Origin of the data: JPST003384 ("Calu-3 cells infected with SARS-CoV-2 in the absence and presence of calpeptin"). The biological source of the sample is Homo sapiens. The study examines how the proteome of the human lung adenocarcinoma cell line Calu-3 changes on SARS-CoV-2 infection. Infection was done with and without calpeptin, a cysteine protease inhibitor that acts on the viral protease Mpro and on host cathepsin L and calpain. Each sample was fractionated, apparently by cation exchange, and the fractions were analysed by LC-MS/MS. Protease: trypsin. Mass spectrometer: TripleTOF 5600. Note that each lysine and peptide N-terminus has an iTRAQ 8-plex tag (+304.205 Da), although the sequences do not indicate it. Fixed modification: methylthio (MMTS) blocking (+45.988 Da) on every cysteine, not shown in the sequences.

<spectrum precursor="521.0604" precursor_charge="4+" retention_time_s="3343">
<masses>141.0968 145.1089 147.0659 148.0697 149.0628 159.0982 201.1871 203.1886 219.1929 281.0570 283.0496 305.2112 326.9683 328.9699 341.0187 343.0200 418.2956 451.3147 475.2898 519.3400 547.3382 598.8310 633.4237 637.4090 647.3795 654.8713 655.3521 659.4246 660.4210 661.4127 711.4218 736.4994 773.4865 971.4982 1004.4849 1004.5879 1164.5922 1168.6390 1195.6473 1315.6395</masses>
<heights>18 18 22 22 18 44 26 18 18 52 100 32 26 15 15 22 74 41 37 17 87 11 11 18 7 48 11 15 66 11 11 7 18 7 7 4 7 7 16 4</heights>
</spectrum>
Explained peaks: 451.3147 y1 +K; 475.2898 y5 2+; 1195.6473 y7 +MD; 654.8713 y8 2+ +L; 711.4218 y9 2+ +L; 418.2956 b1 +L; 547.3382 b2 +E; 660.4210 b3 +L; 519.3400 a2; 305.2112 whole tag
Sequence: LELLLMDNLRDK, confident, 99%
Elemental formula: C78[13C]14H161N23[15N]2O26S; Intensity explained: 42%; Bond coverage: 7 of 11; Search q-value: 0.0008; Protein's organism: Homo sapiens; Precursor neutral mass: 2080.212 Da